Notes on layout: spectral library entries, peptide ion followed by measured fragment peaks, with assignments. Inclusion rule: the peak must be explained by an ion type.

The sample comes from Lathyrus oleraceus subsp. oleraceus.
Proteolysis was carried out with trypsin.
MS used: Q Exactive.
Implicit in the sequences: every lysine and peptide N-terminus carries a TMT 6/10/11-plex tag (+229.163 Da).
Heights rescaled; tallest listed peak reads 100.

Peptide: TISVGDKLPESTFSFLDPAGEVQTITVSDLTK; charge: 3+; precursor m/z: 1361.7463
(120.081, 12) "imm F";
(226.118, 13) "int. PAG";
(230.170, 100) "whole tag";
(331.218, 24) "b1";
(355.160, 17) "int. PAGE";
(376.275, 35) "y1";
(444.302, 18) "b2";
(477.324, 21) "y2";
(531.333, 20) "b3";
(590.407, 45) "y3";
(705.435, 11) "y4";
(792.467, 38) "y5";
(802.451, 33) "b6";
(843.989, 10) "b12++";
(961.036, 11) "b14++";
(992.583, 28) "y7";
(1105.670, 15) "y8";
(1159.704, 30) "b7";
(1244.798, 24) "a8";
(1272.792, 43) "b8";
(1498.893, 15) "b10";
(1903.061, 29) "b14-H2O"
Estimated confidence: firm, 99%

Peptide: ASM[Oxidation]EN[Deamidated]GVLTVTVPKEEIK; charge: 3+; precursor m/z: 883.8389
(230.170, 49) "whole tag";
(273.212, 9) "a1";
(301.207, 13) "b1";
(360.244, 7) "a2";
(376.276, 17) "y1";
(388.239, 9) "b2";
(471.277, 4) "b3-CH4SO";
(489.360, 9) "y2";
(600.319, 11) "b4-CH4SO";
(618.400, 6) "y3";
(713.405, 12) "int. PKEE";
(715.346, 40) "b5-CH4SO";
(747.448, 6) "y4";
(772.367, 15) "b6-CH4SO";
(779.345, 9) "b5";
(826.485, 5) "int. PKEEI";
(836.366, 10) "b6";
(871.435, 15) "b7-CH4SO";
(935.433, 11) "b7";
(984.521, 8) "b8-CH4SO";
(1201.757, 100) "y6";
(1300.825, 14) "y7";
(1401.867, 14) "y8";
(1500.945, 8) "y9";
(1601.998, 6) "y10"
Estimated confidence: firm, 98%

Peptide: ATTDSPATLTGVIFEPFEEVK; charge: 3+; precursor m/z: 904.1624
(120.081, 19) "imm F";
(217.134, 19) "int. PF-CO";
(230.170, 32) "whole tag";
(245.128, 13) "int. PF";
(277.118, 13) "int. FE";
(374.171, 12) "int. FEP";
(376.276, 53) "y1";
(475.344, 36) "y2";
(503.214, 10) "int. EPFE";
(604.386, 28) "y3";
(618.329, 73) "b4";
(687.351, 34) "b5-H2O";
(705.362, 100) "b5";
(733.428, 25) "y4";
(784.404, 19) "b6-H2O";
(802.414, 24) "b6";
(873.451, 78) "b7";
(880.499, 12) "y5";
(946.508, 12) "y15-NH3++";
(956.489, 83) "b8-H2O";
(974.499, 81) "b8";
(977.551, 87) "y6";
(1069.573, 28) "b9-H2O";
(1087.582, 13) "b9";
(1106.595, 14) "y7";
(1188.631, 10) "b10";
(1227.641, 24) "b11-H2O";
(1245.651, 20) "b11";
(1253.663, 18) "y8"
Estimated confidence: firm, 99%